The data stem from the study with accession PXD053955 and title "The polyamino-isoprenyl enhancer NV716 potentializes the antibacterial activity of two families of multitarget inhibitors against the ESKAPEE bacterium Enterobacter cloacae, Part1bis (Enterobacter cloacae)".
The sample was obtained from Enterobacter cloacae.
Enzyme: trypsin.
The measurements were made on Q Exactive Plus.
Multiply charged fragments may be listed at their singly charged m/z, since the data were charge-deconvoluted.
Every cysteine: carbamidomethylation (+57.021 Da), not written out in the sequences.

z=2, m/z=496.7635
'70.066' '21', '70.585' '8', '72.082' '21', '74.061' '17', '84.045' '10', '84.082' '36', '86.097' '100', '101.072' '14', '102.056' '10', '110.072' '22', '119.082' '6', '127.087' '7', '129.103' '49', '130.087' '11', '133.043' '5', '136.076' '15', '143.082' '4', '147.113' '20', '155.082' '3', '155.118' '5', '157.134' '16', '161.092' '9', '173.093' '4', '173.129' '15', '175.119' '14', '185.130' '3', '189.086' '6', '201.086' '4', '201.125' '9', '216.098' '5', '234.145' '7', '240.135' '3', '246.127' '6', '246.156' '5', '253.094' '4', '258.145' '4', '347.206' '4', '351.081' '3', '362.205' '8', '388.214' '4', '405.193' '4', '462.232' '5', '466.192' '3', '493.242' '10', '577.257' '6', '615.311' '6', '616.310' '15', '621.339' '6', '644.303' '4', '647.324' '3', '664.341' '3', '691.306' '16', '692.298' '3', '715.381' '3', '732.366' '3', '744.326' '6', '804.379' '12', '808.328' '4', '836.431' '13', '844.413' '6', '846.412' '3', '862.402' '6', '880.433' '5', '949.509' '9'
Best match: (+43.01)-LSQKMGASK
How sure: favoured
Peaks accounted for: Q-NH3 immonium 84.045 | K-NH3 immonium 84.082 | L/I immonium 86.097 | Q immonium 101.072 | a1 129.103 | y1-NH3 130.087 | y1 147.113 | y4-NH3²⁺ 173.093 | internal GAS 216.098 | y2 234.145 | y4 362.205 | y5 493.242 | y6 621.339 | y7-NH3 732.366 | y8 836.431 | b8 846.412